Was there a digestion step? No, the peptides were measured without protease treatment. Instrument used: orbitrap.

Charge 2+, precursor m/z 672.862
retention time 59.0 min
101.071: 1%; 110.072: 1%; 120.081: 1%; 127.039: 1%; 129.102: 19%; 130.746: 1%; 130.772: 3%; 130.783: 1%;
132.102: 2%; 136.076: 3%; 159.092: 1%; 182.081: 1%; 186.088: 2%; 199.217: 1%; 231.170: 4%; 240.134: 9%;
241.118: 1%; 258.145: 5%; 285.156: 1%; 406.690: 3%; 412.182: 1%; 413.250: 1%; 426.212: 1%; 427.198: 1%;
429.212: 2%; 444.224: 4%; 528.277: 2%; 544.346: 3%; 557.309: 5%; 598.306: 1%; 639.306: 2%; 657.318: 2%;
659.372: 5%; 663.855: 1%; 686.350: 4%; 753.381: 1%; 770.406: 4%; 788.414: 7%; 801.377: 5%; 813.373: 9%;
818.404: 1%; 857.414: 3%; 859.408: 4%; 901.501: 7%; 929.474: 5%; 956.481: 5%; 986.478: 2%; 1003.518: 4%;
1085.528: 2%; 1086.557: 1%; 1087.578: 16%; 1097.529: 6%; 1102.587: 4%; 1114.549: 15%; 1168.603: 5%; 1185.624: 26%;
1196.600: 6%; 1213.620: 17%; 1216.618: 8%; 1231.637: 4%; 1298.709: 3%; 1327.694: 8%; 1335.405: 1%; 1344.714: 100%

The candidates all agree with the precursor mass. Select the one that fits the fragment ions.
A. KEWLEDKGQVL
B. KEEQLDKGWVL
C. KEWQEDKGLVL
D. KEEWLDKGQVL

Which one? A, KEWLEDKGQVL. Matched fragment ions of the b and y series: 16 for A, 7 for B, 9 for C and 13 for D.

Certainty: very high, 99%
Matched peaks: y1 = 132.10; y2 = 231.17; y5 = 544.35; y6 = 659.37; y7 = 788.41; y8 = 901.50; y9 = 1087.58; y10 = 1216.62; b2 = 258.15; b3 = 444.22; b4 = 557.31; b5 = 686.35; b6 = 801.38; b7 = 929.47; b9 = 1114.55; b10 = 1213.62; y7-H2O = 770.41; b2-H2O = 240.13; b2-NH3 = 241.12; b3-H2O = 426.21; b3-NH3 = 427.20; b9-NH3 = 1097.53; b10-NH3 = 1196.60; b10-H2O²⁺ = 598.31; a9 = 1086.56; a10 = 1185.62; precursor-H2O²⁺ = 663.86; precursor = 1344.71; int GQV = 285.16; int KGQV = 413.25; int EWL = 429.21; imm(Q) = 101.07; imm(W) = 159.09